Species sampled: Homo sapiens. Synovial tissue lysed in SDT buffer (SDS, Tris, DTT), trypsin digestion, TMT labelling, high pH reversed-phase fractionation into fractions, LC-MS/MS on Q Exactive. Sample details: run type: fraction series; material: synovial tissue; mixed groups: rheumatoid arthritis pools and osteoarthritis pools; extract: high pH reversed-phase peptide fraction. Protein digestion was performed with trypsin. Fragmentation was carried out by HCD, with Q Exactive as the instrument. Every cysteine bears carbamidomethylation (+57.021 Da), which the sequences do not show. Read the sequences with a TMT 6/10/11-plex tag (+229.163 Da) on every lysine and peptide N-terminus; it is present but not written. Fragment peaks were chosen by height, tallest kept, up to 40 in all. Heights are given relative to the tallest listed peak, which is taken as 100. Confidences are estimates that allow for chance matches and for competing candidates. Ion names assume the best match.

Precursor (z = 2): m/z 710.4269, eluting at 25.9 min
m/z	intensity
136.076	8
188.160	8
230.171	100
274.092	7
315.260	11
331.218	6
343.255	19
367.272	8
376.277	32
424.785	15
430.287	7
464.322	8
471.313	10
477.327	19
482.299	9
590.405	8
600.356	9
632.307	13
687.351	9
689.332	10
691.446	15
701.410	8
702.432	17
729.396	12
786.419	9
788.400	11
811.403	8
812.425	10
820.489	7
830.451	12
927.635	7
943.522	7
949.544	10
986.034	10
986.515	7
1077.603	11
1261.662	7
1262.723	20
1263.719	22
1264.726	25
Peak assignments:
376.277 → y1 +K
477.327 → y2 +T
590.405 → y3 +L
691.446 → y4 +T
820.489 → y5 +E
949.544 → y6 +E
1077.603 → y7 +Q
343.255 → b1 +L
471.313 → b2 +Q
600.356 → b3 +E
729.396 → b4 +E
830.451 → b5 +T
943.522 → b6 +L
812.425 → b5-H2O
315.260 → a1
701.410 → precursor-H2O(2+)
230.171 → intact tag
Best hit: LQEETLTK [0.99]
Precursor error: +0.4 ppm; Share of listed intensity explained: 55%; Source protein: KH domain-containing, RNA-binding, signal transduction-associated protein 3 (KHDRBS3, O75525); Protein positions: 87-94; Measured neutral mass: 1418.839 Da; Order not fixed by the main ion series: none